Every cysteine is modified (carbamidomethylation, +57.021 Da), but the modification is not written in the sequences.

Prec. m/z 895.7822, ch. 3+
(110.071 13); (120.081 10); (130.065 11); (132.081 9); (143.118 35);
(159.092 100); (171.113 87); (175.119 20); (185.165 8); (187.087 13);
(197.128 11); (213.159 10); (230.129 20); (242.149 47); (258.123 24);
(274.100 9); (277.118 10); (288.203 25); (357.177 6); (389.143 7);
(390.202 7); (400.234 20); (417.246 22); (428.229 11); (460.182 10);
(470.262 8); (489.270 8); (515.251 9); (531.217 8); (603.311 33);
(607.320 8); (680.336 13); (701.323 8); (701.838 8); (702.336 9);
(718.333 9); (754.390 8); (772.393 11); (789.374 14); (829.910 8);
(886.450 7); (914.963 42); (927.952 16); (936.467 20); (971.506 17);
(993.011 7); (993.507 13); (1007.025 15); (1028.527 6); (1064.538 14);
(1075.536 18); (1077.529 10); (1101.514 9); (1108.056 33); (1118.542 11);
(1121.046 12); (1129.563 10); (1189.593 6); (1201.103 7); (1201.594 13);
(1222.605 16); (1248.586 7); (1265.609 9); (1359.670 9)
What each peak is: nothing assigned
Potential peptides: unknown

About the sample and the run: In terms of species, the sample is from Streptomyces coelicolor. The study maps lysine acetylation and succinylation in Streptomyces coelicolor and tests how deleting the sirtuin-type deacylases CobB1 and CobB2 changes them. Wild type was profiled for the acetylome, and wild type, ∆SccobB1 and ∆SccobB2 were quantified in three biological replicates after antibody enrichment of acetylated or succinylated peptides. Conditions of this sample: strain: M145; material: mycelium cells; medium: TSB with 50 mM glucose; time: log phase, 2 days. Cleaved with trypsin. Instrument and fragmentation method: Q Exactive HF-X, HCD.